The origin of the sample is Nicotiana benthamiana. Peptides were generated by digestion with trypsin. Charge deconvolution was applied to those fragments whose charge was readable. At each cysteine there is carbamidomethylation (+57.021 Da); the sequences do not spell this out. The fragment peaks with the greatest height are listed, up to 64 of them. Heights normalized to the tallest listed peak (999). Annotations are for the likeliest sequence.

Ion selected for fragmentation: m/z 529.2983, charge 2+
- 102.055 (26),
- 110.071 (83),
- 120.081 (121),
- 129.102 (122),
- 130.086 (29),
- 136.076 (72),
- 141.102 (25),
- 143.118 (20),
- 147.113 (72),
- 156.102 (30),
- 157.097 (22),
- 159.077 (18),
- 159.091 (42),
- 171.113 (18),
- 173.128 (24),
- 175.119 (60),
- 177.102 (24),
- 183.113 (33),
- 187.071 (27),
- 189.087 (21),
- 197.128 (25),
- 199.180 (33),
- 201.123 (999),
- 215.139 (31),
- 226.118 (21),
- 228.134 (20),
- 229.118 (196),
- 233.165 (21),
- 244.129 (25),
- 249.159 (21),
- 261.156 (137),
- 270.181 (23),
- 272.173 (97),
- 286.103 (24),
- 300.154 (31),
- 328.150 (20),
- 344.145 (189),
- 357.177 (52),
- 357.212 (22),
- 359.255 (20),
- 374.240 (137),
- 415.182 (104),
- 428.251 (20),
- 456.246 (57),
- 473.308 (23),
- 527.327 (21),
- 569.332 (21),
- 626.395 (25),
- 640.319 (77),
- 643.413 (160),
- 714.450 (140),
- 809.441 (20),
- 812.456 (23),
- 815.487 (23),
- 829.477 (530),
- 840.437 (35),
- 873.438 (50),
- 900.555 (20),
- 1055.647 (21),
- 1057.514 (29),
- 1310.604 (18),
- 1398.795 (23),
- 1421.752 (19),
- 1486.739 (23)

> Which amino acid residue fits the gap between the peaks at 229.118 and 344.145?
Gap of 115.027 observed, consistent with residue mass 115.027 for aspartate (D).

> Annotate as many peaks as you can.
147.113 y1 +K
261.156 y2 +N
374.240 y3 +L
473.308 y4 +V
643.413 y6 +LG
714.450 y7 +A
829.477 y8 +D
229.118 b2 +DI
344.145 b3 +D
415.182 b4 +A
129.102 y1-H2O
130.086 y1-NH3
244.129 y2-NH3
357.212 y3-NH3
812.456 y8-NH3
201.123 a2
143.118 int LG-CO
157.097 int GV
159.077 int DA-CO
171.113 int LG
187.071 int DA
228.134 int LN
270.181 int LGV
300.154 int IDA
357.177 int DALG

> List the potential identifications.
DIDALGVLNK [near certain]

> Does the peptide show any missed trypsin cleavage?
No, none.

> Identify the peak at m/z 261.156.
The peak at m/z 261.156 is y2: the last 2 residues (NK), charge 1+.